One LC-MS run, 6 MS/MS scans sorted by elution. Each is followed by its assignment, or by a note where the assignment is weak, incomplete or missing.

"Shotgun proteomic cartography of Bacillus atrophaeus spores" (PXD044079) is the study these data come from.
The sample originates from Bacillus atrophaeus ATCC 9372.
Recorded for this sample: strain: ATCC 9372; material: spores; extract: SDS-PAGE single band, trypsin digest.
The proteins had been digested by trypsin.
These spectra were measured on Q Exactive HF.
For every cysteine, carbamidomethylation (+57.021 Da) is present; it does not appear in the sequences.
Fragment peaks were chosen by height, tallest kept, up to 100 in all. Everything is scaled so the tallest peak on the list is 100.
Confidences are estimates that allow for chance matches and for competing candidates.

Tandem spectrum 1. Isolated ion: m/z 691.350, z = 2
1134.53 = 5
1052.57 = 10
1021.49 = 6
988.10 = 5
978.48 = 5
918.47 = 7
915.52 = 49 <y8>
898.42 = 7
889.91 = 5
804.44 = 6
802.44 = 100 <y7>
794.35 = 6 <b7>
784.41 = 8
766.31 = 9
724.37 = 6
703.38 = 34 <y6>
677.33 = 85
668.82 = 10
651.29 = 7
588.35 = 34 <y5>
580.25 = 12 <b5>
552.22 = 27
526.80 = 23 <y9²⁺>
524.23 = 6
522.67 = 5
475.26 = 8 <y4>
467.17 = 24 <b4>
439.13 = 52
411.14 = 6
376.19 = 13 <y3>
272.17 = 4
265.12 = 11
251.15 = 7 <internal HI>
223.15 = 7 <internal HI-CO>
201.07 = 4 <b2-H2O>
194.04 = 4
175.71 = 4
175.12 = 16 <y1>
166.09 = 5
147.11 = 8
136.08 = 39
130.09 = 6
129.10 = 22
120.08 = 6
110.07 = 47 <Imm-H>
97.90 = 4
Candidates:
- M(ox)AE(-h2o)HIVDLVSNR [favoured, 80%]

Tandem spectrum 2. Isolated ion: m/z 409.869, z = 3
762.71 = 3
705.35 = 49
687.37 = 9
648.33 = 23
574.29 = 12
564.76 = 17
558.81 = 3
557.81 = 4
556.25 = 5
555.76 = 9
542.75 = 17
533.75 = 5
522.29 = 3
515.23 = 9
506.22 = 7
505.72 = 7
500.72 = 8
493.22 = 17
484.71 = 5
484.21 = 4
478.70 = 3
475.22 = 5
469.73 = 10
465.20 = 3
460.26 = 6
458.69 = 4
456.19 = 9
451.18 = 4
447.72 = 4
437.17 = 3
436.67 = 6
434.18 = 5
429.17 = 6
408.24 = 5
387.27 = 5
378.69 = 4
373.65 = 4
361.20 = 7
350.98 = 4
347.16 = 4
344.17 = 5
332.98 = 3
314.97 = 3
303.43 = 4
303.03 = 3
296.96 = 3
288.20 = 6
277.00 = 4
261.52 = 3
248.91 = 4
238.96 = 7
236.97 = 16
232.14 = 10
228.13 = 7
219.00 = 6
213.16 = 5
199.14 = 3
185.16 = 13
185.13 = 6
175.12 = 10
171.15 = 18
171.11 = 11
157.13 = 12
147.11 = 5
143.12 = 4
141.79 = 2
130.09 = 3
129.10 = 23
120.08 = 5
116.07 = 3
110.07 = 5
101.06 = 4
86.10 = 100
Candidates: unidentified

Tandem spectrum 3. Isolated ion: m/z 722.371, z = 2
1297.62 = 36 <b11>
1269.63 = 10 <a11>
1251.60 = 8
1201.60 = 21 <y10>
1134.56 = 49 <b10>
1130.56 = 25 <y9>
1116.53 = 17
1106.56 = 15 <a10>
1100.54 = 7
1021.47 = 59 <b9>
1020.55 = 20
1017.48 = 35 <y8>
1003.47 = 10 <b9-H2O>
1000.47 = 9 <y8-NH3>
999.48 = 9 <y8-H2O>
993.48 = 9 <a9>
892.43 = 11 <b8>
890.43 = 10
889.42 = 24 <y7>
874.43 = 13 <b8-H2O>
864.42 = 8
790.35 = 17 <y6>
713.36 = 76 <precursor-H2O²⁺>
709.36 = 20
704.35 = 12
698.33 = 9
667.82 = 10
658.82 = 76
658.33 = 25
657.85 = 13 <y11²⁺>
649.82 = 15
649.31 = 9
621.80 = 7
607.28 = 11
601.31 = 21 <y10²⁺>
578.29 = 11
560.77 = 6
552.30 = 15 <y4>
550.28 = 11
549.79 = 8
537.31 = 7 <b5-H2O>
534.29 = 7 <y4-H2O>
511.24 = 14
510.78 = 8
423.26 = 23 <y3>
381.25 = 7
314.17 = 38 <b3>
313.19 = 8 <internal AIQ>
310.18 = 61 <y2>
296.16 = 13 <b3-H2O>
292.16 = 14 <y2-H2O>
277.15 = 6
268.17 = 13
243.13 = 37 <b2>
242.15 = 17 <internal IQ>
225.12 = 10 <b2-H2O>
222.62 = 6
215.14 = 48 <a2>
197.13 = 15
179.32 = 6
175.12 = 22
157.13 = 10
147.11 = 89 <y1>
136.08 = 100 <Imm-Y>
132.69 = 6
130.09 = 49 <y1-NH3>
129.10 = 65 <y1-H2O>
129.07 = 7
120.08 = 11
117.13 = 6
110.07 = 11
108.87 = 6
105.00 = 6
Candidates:
- ELAIQVSEELYK plus a sodium ion in place of a proton (+21.982 Da), site not determined [probable, 90%]
From protein: DEAD-box ATP-dependent RNA helicase CshA (cshA, A0ABM5M4I0)

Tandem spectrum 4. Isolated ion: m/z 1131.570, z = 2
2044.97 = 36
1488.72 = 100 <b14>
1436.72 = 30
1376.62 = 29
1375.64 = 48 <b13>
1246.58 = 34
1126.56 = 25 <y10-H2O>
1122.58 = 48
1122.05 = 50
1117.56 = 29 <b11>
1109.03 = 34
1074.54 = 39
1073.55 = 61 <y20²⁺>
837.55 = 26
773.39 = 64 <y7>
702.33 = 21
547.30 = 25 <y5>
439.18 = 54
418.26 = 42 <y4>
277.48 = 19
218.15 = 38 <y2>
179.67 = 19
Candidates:
- DAGAETVGLRFEELPEETVAK via the M+1 peak [probable, 90%]
Chemical formula: C98H157N25O36 | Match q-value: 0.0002 | From protein: Iron-sulfur cluster carrier protein (BATR1942_19385, A0ABN3ZG69)

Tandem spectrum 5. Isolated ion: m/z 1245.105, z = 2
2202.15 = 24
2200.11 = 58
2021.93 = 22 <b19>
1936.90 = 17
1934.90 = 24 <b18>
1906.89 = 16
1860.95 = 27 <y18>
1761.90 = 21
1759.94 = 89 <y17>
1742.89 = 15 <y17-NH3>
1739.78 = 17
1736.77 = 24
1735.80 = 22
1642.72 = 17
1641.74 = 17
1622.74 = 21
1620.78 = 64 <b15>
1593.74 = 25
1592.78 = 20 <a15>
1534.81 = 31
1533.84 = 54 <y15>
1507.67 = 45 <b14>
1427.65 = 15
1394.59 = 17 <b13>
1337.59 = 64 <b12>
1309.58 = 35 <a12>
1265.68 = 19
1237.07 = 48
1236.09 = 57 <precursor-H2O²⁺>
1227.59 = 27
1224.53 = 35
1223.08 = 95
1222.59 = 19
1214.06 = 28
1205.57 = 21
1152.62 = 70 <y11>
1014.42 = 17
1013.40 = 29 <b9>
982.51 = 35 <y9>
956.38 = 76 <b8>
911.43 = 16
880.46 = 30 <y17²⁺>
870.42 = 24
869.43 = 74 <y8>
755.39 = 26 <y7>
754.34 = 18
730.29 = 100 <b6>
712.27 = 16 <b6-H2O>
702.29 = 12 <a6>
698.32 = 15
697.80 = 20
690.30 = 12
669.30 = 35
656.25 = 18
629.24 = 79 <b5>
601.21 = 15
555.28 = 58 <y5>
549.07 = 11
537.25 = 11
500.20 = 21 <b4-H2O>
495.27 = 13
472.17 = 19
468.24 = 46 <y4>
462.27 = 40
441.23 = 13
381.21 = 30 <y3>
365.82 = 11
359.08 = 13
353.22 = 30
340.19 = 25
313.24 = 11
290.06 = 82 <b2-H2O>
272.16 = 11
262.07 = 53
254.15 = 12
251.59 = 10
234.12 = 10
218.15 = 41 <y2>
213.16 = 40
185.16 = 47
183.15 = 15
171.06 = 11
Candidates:
- M(ox)CPIE(-h2o)TPEGPNIGLINSLSSYAK [favoured, 75%]

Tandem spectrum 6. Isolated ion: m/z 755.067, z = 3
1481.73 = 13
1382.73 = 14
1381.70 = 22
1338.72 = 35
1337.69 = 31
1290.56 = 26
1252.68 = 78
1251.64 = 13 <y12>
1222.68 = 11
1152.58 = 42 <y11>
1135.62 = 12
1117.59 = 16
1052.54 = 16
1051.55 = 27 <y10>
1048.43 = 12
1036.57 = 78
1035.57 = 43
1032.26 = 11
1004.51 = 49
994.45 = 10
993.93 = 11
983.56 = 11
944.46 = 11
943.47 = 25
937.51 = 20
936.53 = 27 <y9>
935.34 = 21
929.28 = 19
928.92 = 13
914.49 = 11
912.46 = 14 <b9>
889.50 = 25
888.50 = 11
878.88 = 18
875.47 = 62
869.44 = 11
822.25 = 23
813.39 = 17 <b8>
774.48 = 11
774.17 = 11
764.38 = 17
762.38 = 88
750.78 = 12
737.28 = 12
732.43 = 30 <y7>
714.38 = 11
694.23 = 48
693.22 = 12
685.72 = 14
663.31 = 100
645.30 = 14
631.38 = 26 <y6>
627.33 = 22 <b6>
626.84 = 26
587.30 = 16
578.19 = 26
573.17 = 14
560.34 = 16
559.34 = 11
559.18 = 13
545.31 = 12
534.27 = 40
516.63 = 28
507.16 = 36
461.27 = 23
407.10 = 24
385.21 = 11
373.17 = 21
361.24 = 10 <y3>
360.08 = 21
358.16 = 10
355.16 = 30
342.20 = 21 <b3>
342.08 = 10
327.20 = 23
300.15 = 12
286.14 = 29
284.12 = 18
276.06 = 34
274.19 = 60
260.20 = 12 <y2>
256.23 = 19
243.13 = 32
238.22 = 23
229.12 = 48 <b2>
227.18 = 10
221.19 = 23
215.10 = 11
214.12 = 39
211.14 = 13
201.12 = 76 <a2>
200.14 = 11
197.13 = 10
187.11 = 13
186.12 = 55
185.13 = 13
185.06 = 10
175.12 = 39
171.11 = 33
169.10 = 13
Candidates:
- DILEGVADVVVTDGFTGNVTLK via the M+1 peak [secure, 99%]
Chemical formula: C100H164N24O35 | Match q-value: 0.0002 | From protein: Phosphate acyltransferase (plsX, A0ABM5LW59)